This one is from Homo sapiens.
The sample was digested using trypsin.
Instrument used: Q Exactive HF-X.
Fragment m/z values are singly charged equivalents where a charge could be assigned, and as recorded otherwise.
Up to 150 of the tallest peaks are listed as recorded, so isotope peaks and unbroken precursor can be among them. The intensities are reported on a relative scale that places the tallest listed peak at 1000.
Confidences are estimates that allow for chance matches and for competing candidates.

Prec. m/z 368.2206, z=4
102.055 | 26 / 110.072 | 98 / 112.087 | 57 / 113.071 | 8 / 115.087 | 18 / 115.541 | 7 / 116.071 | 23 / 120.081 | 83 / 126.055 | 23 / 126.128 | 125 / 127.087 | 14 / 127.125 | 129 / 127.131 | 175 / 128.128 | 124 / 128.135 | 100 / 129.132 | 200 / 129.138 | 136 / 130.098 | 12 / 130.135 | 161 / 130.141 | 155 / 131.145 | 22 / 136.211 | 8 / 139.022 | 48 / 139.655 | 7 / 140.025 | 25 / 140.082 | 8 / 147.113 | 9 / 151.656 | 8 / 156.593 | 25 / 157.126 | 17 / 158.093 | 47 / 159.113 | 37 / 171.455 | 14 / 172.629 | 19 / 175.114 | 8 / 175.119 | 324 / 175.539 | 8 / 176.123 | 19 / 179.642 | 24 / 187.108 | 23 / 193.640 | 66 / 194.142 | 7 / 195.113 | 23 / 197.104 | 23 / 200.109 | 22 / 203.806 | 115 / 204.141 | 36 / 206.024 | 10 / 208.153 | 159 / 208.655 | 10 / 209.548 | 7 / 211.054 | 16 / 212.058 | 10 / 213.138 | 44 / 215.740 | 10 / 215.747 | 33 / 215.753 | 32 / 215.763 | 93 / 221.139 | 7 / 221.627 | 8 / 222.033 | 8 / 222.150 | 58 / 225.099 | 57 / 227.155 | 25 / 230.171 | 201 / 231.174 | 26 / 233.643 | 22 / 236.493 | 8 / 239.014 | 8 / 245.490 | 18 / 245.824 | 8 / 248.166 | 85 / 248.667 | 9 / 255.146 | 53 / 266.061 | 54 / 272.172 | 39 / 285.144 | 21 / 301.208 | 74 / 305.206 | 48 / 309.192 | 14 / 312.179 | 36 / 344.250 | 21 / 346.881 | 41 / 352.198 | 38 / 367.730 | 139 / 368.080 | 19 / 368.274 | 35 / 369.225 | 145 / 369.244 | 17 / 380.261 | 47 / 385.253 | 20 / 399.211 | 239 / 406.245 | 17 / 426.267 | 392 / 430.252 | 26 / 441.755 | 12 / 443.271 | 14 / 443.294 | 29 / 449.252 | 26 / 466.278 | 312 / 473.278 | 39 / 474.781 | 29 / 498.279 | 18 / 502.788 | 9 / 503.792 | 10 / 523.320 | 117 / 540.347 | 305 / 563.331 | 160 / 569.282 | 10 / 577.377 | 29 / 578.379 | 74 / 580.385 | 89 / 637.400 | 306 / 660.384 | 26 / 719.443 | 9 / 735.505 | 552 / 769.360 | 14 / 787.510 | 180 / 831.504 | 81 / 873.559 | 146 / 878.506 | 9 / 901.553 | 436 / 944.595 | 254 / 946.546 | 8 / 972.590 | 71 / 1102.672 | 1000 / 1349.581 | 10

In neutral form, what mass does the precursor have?
M = (m/z − 1.00728) × 4 = 1468.853 Da.

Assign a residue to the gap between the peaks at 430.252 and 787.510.
The difference is 357.258, which corresponds to lysine (K) with a TMT 6/10/11-plex tag, residue mass 357.258.

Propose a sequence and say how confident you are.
{"(tmt)-AEK(tmt)NAVSHR": "99%"}

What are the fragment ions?
| m/z | ion |
|---|---|
| 102.055 | immonium E |
| 110.072 | immonium H |
| 112.087 | immonium R-NH3 |
| 126.128 | reporter |
| 127.125 | reporter |
| 127.131 | reporter |
| 128.128 | reporter |
| 128.135 | reporter |
| 129.132 | reporter |
| 129.138 | reporter |
| 130.135 | reporter |
| 130.141 | reporter |
| 131.145 | reporter |
| 156.593 | y2++ |
| 158.093 | y1-NH3 |
| 175.119 | y1 |
| 176.123 | y1 isotope |
| 200.109 | y3++ |
| 230.171 | whole tag |
| 231.174 | whole tag isotope |
| 301.208 | b1 |
| 312.179 | y2 |
| 385.253 | b3-H2O++ |
| 399.211 | y3 |
| 430.252 | b2 |
| 498.279 | y4 |
| 787.510 | b3 |
| 873.559 | a4 |
| 901.553 | b4 |
| 944.595 | a5 |
| 972.590 | b5 |

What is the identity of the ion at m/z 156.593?
The peak at m/z 156.593 is y2++: the last 2 residues (HR), charge 2+.

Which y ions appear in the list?
y1, y2, y3 and y4.

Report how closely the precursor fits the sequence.
+1.1 ppm, based on a calculated m/z of 368.2202.